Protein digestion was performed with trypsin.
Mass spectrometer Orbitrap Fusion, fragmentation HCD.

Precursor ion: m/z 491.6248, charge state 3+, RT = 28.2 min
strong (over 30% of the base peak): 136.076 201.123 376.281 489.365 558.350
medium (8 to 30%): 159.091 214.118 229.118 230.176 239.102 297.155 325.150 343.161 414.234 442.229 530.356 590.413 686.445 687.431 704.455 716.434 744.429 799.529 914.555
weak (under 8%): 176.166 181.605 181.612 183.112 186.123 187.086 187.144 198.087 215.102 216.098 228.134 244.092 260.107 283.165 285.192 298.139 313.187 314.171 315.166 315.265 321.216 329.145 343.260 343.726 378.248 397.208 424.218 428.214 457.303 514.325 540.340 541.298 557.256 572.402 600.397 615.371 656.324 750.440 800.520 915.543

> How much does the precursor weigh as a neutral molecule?
1471.853 Da, calculated as (m/z − 1.00728) × 3.

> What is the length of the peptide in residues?
It contains 12 residues.

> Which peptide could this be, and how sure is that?
VEGGVVDLNTLK(tmt)
P(correct): 0.99
Other possibilities: -

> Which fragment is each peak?
198.087: internal NT-H2O
201.123: a2
214.118: internal GGV
215.102: internal VD
216.098: internal NT
228.134: internal LN
229.118: b2
244.092: internal EGG
313.187: internal GGVV
314.171: internal VVD
315.166: a4
325.150: b4-H2O
343.161: b4
343.726: y4-H2O^2+
414.234: a5
424.218: b5-H2O
442.229: b5
541.298: b6
572.402: y3-H2O
590.413: y3
656.324: b7
686.445: y4-H2O
704.455: y4
799.529: y5-H2O
914.555: y6-H2O
915.543: y6-NH3

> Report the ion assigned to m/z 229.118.
The peak at m/z 229.118 is b2: the first 2 residues (VE), charge 1+.

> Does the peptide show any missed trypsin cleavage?
It has none.

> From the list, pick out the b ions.
b2, b4, b5, b6 and b7.

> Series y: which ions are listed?
y3 and y4.